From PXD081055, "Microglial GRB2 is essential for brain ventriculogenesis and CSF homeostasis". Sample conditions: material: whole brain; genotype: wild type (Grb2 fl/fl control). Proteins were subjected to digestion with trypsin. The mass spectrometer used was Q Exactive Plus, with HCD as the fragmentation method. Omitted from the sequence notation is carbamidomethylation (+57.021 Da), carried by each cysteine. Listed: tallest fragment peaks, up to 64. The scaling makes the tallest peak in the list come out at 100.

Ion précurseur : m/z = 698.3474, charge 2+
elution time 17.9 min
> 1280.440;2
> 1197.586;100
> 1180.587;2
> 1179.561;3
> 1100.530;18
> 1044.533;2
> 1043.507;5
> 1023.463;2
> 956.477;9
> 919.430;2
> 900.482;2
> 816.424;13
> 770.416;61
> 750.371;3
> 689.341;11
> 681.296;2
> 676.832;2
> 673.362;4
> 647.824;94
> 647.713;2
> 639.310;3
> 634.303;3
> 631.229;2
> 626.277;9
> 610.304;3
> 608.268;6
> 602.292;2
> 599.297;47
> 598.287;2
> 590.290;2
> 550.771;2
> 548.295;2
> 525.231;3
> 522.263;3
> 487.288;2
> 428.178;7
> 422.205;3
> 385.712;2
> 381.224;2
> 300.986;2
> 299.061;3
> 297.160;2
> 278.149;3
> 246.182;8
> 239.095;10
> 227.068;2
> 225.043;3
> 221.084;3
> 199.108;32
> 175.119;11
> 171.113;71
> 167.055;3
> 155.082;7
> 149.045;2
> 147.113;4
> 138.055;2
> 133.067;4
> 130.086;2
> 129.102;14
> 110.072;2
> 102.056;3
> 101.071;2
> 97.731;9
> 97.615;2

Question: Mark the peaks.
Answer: {"102.056": "imm(E)", "155.082": "internal PG", "171.113": "a2", "175.119": "y1", "199.108": "b2", "278.149": "b3-H2O", "385.712": "y7²⁺", "422.205": "b5-H2O", "428.178": "internal PGSGE", "522.263": "y10²⁺", "525.231": "internal PPGSGE", "550.771": "y11²⁺", "590.290": "y12-H2O²⁺", "598.287": "a7", "599.297": "y12²⁺", "602.292": "b13-H2O²⁺", "608.268": "b7-H2O", "626.277": "b7", "639.310": "y13-NH3²⁺", "647.824": "y13²⁺", "673.362": "y6", "689.341": "precursor-H2O²⁺", "770.416": "y7", "956.477": "y9", "1043.507": "y10", "1100.530": "y11", "1179.561": "y12-H2O", "1197.586": "y12"}

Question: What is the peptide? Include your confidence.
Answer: TPPGSGEPPKSGER [99%]

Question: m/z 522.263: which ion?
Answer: m/z 522.263 represents y10²⁺, namely the last 10 residues (SGEPPKSGER), charge 2+.

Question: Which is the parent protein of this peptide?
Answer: Microtubule-associated protein tau (Mapt, P10637), residues 473 to 486.

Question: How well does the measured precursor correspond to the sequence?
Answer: Expected m/z 698.3468; deviation +0.9 ppm.

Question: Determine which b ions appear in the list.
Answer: b2 and b7.